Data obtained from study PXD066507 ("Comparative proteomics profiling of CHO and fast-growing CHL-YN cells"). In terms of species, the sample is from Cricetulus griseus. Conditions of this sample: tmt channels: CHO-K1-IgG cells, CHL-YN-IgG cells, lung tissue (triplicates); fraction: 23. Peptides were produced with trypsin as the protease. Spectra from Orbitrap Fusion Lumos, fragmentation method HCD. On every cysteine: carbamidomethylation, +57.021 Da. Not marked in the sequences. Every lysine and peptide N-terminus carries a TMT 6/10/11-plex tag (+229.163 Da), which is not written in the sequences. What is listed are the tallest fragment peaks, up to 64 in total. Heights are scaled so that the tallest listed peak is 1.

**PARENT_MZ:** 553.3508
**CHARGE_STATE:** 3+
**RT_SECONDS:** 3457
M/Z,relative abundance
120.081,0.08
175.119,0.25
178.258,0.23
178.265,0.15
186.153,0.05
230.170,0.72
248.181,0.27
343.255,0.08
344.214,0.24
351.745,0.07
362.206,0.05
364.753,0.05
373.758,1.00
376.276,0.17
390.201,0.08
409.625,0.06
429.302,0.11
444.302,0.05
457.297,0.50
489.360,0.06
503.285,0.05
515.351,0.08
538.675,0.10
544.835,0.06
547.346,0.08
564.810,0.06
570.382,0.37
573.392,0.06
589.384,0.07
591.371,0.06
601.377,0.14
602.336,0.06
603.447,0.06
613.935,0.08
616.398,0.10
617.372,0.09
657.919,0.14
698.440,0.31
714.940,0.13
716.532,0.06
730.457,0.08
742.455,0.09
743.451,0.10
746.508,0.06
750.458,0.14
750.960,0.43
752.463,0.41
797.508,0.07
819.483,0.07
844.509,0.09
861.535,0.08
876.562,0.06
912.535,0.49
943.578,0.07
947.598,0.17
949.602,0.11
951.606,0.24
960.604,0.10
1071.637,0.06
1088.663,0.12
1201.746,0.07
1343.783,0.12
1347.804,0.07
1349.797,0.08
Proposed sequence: NLLQVDLTKR
Certainty: 0.99
Other contenders: none in contention
Mods: only the fixed ones
Molecular formula: C68[13C]8H134N18[15N]2O20
Intensity explained: 55%
Bond coverage: 7 of 9
Neutral mass: 1657.031 Da
Annotation: y1 = 175.119, cleaved tag = 230.170, b1 = 344.214, y4-H2O++ = 364.753, y4++ = 373.758, a2 = 429.302, b2 = 457.297, y2-NH3 = 515.351, y7++ = 544.835, parent-H2O+++ = 547.346, b3 = 570.382, y8++ = 601.377, y3-NH3 = 616.398, y9++ = 657.919, b4 = 698.440, y4 = 746.508, b5 = 797.508, y5-NH3 = 844.509, y5 = 861.535, b6 = 912.535, y6-NH3 = 943.578, y6 = 960.604, y7-NH3 = 1071.637, y7 = 1088.663, y8 = 1201.746